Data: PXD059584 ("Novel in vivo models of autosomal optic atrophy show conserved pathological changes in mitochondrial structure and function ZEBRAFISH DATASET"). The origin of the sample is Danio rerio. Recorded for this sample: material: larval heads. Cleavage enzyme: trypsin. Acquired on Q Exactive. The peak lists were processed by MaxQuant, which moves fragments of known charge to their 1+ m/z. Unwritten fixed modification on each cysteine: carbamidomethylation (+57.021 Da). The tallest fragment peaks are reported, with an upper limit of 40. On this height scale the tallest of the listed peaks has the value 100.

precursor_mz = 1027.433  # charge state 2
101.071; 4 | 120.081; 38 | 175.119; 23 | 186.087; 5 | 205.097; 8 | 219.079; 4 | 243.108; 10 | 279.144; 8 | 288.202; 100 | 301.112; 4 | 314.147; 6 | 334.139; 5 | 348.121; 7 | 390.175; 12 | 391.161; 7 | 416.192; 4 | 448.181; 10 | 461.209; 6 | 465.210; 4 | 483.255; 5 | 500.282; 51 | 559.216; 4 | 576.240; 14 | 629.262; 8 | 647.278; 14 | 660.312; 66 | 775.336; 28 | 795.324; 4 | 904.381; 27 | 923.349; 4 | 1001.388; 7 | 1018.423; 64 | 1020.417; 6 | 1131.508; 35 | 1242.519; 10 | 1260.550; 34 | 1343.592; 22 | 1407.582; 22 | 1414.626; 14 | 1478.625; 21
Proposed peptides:
* ADFGGQAM(ox)ELNEDCPDLR (confidence 0.99)
Modified residues: oxidation on M8
Chemical formula: C83H128N24O33S2
Calculated monoisotopic mass: 2052.8517 Da
Explained intensity: 95%
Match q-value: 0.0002
Organism: Danio rerio
Stretches of unproven order: A1-F3, P15-D16
Fragment annotation: imm. Q = 101.071, imm. F = 120.081, y1 = 175.119, internal-GQ = 186.087, internal-FG = 205.097, internal-AM(ox) = 219.079, internal-GGQ = 243.108, y2 = 288.202, internal-GGQA = 314.147, b3 = 334.139, internal-AM(ox)E = 348.121, internal-FGGQ = 390.175, b4 = 391.161, b5 = 448.181, internal-AM(ox)EL = 461.209, y4-17 = 483.255, y4 = 500.282, b6-17 = 559.216, b6 = 576.240, b7-18 = 629.262, b7 = 647.278, y5 = 660.312, y6 = 775.336, y13-17(2+) = 795.324, y7 = 904.381, b9 = 923.349, y8-17 = 1001.388, y8 = 1018.423, y9 = 1131.508, y10 = 1260.550, y11-64 = 1343.592, y11 = 1407.582, y12-64 = 1414.626, y12 = 1478.625